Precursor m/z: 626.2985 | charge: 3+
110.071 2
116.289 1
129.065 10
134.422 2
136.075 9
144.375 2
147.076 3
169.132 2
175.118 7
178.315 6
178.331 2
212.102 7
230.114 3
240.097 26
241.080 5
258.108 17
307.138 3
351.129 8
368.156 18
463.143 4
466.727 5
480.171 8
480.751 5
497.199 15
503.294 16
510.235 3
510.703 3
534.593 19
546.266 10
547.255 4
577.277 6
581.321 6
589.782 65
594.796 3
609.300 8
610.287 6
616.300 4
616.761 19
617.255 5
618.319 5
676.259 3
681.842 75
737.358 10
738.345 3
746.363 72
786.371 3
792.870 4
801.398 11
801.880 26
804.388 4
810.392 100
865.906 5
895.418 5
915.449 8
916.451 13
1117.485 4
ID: EQQELASMRGEDGAVTR (prob. 0.99)
Formula: C74H125N25O30S | Precursor mass error: -0.4 ppm | Cleavages seen: 9 of 16 | Stretches of unproven order: E1-Q2, L5-A6, M8-R9, G10-E11, G13-T16
Peak labels:
110.071 2 unknown
116.289 1 unknown
129.065 10 internal GA
134.422 2 unknown
136.075 9 unknown
144.375 2 unknown
147.076 3 unknown
169.132 2 unknown
175.118 7 y1
178.315 6 unknown
178.331 2 unknown
212.102 7 unknown
230.114 3 a2
240.097 26 b2-H2O
241.080 5 b2-NH3
258.108 17 b2
307.138 3 unknown
351.129 8 unknown
368.156 18 b3-H2O
463.143 4 unknown
466.727 5 unknown
480.171 8 unknown
480.751 5 unknown
497.199 15 b4-H2O
503.294 16 y5
510.235 3 unknown
510.703 3 unknown
534.593 19 unknown
546.266 10 y10++
547.255 4 unknown
577.277 6 unknown
581.321 6 unknown
589.782 65 y11++
594.796 3 unknown
609.300 8 unknown
610.287 6 b5-H2O
616.300 4 y12-H2O++
616.761 19 unknown
617.255 5 unknown
618.319 5 y6
676.259 3 unknown
681.842 75 y13++
737.358 10 y14-H2O++
738.345 3 unknown
746.363 72 y14++
786.371 3 unknown
792.870 4 unknown
801.398 11 unknown
801.880 26 y15-NH3++
804.388 4 y8
810.392 100 y15++
865.906 5 y16-NH3++
895.418 5 unknown
915.449 8 unknown
916.451 13 unknown
1117.485 4 unknown

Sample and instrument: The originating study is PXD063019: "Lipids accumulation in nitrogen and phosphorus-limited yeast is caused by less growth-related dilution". Organisms in this study: Yarrowia lipolytica and Rhodotorula toruloides. Recorded for this sample: strain: IFO0880; material: cells; method: label-free data-dependent acquisition, Orbitrap Fusion Lumos. Enzyme: trypsin. Peptide fragmentation: HCD.